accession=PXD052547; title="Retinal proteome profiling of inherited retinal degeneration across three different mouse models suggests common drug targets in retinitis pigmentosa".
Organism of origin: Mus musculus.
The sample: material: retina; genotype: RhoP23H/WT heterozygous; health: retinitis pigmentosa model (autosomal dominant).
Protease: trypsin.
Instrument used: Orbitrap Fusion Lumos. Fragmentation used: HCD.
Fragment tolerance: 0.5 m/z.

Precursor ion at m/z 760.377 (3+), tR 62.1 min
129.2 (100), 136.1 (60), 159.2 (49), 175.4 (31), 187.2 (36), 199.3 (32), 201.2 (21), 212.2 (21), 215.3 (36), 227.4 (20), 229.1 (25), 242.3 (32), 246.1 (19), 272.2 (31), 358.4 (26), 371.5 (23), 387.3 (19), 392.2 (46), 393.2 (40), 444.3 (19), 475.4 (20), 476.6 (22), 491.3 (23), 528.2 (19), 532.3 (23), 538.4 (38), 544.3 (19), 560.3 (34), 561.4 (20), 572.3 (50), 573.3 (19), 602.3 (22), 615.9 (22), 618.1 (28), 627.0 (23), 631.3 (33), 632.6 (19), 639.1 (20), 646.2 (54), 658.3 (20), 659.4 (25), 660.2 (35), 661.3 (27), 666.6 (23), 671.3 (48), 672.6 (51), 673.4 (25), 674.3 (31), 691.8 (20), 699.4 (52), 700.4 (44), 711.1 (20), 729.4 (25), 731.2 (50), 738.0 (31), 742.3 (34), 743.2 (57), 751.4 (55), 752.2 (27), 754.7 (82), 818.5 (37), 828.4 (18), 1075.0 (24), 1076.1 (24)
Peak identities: 272.2 -> y2 +PR, 572.3 -> y4 +WN, 671.3 -> y5 +V, 818.5 -> y6 +F, 538.4 -> y8 2+ +KE, 631.3 -> y9 2+ +W, 660.2 -> b6, 602.3 -> b10 2+, 666.6 -> b11 2+ +K, 731.2 -> b12 2+ +E, 544.3 -> b5-NH3, 159.2 -> immonium W, 573.3 -> y4 iso1
Match: KSC[Carbamidomethyl]GQVVEEWKEFVWNPR as its M+1 isotope (90%)
Mods: carbamidomethylation on C3 | Chemical formula: C103H152N28O29S | Matched intensity: 22% | Source protein: Sodium/potassium-transporting ATPase subunit beta-2 (Atp1b2, P14231) | Protein's organism: Mus musculus | Precursor neutral mass: 2278.109 Da (M+1 peak)